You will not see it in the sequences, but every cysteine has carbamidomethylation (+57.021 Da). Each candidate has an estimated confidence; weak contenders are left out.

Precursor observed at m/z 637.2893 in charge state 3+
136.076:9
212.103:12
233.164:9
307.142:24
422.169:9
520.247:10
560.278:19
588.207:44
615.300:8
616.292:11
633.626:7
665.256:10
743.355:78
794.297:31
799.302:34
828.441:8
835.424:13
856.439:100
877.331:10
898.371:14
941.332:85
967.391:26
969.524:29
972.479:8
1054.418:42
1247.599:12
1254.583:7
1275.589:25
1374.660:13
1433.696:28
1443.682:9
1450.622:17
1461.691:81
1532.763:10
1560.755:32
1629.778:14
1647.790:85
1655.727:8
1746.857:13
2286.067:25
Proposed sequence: KLEEDQIIM[Oxidation]EDQN[Deamidated]CK
P(correct): 0.95
PTMs: oxidation on M9 and deamidation on N13
Matched intensity: 42%
Bonds covered: 8 of 14
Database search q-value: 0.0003
Source protein: Myosin-9 (Myh9, Q8VDD5)
Protein positions: 975-989
Species: Mus musculus
Observed mass: 1908.846 Da
Order not fixed by the main ion series: K1-D5, D11-Q12, C14-K15
Assigned peaks:
136.076:9 [?]
212.103:12 [?]
233.164:9 [?]
307.142:24 [y2]
422.169:9 [y3]
520.247:10 [?]
560.278:19 [?]
588.207:44 [?]
615.300:8 [b5]
616.292:11 [?]
633.626:7 [?]
665.256:10 [y5]
743.355:78 [b6]
794.297:31 [y6]
799.302:34 [?]
828.441:8 [a7]
835.424:13 [?]
856.439:100 [b7]
877.331:10 [y7-CH4SO]
898.371:14 [?]
941.332:85 [y7]
967.391:26 [?]
969.524:29 [b8]
972.479:8 [?]
1054.418:42 [y8]
1247.599:12 [?]
1254.583:7 [?]
1275.589:25 [?]
1374.660:13 [?]
1433.696:28 [?]
1443.682:9 [?]
1450.622:17 [?]
1461.691:81 [?]
1532.763:10 [?]
1560.755:32 [?]
1629.778:14 [?]
1647.790:85 [?]
1655.727:8 [?]
1746.857:13 [?]
2286.067:25 [?]

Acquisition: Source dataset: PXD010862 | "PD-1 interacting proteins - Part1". The sample material stems from Mus musculus. Enzyme used for proteolysis: trypsin. Instrument of acquisition: Orbitrap Fusion Lumos. Peaks come from MaxQuant's processed lists, in which most multiply charged fragments are given as 1+.